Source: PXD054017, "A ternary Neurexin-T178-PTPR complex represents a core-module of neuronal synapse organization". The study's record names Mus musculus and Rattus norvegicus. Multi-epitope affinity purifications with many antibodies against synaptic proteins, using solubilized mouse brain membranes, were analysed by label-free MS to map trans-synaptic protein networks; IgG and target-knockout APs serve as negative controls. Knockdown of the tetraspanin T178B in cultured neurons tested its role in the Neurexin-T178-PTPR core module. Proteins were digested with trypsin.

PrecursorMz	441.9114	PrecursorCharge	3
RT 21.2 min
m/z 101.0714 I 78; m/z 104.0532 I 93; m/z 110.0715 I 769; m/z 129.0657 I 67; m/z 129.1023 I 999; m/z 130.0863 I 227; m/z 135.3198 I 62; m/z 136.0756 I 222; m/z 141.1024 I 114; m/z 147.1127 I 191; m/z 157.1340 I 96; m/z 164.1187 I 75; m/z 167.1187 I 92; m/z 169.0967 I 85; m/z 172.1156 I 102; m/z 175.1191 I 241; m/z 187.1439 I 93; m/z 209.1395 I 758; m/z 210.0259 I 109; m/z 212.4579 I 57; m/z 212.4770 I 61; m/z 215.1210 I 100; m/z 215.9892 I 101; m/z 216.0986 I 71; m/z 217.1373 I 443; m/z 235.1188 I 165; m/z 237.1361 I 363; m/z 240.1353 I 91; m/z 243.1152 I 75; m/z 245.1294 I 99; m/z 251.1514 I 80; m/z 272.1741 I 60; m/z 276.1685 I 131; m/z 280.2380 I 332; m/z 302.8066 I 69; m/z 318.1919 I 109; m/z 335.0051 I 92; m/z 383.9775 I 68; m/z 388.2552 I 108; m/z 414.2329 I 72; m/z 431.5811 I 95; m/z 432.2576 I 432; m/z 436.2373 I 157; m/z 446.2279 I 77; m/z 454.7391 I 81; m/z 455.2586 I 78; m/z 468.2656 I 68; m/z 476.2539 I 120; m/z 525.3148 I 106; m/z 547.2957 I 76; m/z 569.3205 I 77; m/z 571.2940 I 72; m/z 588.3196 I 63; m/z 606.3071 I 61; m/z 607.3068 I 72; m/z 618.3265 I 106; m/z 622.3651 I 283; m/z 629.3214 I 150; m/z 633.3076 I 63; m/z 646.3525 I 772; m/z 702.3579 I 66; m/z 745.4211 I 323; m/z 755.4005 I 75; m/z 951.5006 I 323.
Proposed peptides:
1) KMITNNPHLQK, secure, 99%
Molecular formula: C57H98N18O16S
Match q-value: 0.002
Ions assigned: 129.1023: y1-H2O; 110.0715: immonium H; 951.5006: y8; 622.3651: y5; 130.0863: y1-NH3; 147.1127: y1; 436.2373: precursor-NH3³⁺; 476.2539: y8²⁺; 388.2552: y3; 525.3148: y4; 104.0532: immonium M; 101.0714: immonium Q; 243.1152: b2-NH3; 571.2940: b5-NH3; 702.3579: b6; 588.3196: b5